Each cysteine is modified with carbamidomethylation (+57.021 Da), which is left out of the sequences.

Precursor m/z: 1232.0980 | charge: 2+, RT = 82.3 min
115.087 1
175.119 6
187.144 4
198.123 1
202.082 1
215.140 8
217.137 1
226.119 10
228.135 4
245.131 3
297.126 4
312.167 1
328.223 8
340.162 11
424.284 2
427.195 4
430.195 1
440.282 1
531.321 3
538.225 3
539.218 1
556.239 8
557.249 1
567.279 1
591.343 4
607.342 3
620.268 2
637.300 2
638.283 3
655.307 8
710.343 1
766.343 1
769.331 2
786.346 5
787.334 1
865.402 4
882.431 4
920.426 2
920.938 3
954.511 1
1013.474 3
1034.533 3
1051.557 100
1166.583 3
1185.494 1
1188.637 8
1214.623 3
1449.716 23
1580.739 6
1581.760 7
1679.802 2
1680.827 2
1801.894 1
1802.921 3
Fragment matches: 175.12 [y1 +R], 531.32 [y5], 954.51 [y8 +PYY], 1051.56 [y9 +P], 1166.58 [y10 +D], 1449.72 [y12 +PW], 1580.74 [y13 +M], 1679.80 [y14 +V], 228.14 [b2 +LN], 567.28 [b5 +PQN], 882.43 [b8 +SEV], 1013.47 [b9 +M], 1034.53 [y9-NH3], 637.30 [b6-NH3], 766.34 [b7-NH3], 865.40 [b8-NH3], 198.12 [internal PQ-CO], 202.08 [internal NS], 226.12 [internal PQ], 340.16 [internal NPQ], 427.20 [internal PQNS], 430.20 [internal NSEV], 556.24 [internal PQNSE], 655.31 [internal PQNSEV]
Possible sequences: {"LNPQNSEVMPWDPPYYSGVIR isolated at M+1": "fairly high"}
Chemical formula: C112H164N28O33S | Bonds covered: 10 of 20 | Taxon: Homo sapiens | Order not shown by the fragments: L1-N2, P3-N5, S6-E7, P10-W11, P14-Y16, S17-I20

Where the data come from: This one is from Homo sapiens. Conditions of this sample: material: liver tissue; method: LC-MS/MS, Q Exactive HF. Enzyme used for proteolysis: trypsin. The experiment used HCD for fragmentation.